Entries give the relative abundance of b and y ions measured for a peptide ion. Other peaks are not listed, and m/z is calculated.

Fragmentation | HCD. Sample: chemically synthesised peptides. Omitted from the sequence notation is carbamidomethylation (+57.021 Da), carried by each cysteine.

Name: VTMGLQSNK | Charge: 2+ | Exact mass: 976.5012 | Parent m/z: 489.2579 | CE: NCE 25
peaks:
147.113 / 3 <y1>
201.123 / 45 <b2>
261.156 / 2 <y2>
348.188 / 8 <y3>
389.200 / 26 <y7++>
439.724 / 12 <y8++>
476.246 / 8 <y4>
502.269 / 2 <b5>
589.330 / 7 <y5>
630.328 / 1 <b6>
646.352 / 52 <y6>
777.392 / 100 <y7>
878.440 / 33 <y8>

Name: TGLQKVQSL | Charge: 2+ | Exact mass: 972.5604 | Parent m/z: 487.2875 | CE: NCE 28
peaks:
132.102 / 47 <y1>
159.076 / 47 <b2>
219.134 / 100 <y2>
272.160 / 34 <b3>
347.193 / 13 <y3>
351.711 / 3 <y6++>
378.224 / 7 <b7++>
400.219 / 25 <b4>
408.253 / 35 <y7++>
421.740 / 13 <b8++>
436.764 / 7 <y8++>
528.314 / 10 <b5>
574.356 / 59 <y5>
627.382 / 32 <b6>
702.414 / 100 <y6>
755.441 / 60 <b7>
815.499 / 26 <y7>
842.473 / 26 <b8>
872.520 / 29 <y8>

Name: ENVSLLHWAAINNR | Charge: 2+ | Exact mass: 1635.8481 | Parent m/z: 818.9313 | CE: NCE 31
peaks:
175.119 / 7 <y1>
244.093 / 26 <b2>
289.162 / 2 <y2>
343.161 / 9 <b3>
403.205 / 14 <y3>
430.193 / 9 <b4>
491.254 / 24 <y8++>
516.289 / 11 <y4>
543.277 / 11 <b5>
547.796 / 6 <y9++>
587.326 / 23 <y5>
604.338 / 4 <y10++>
647.854 / 13 <y11++>
656.361 / 8 <b6>
658.363 / 58 <y6>
697.389 / 9 <y12++>
754.410 / 2 <y13++>
793.420 / 20 <b7>
844.442 / 98 <y7>
979.500 / 8 <b8>
981.501 / 100 <y8>
1050.537 / 9 <b9>
1094.585 / 42 <y9>
1121.574 / 6 <b10>
1207.669 / 13 <y10>
1234.658 / 1 <b11>
1294.702 / 20 <y11>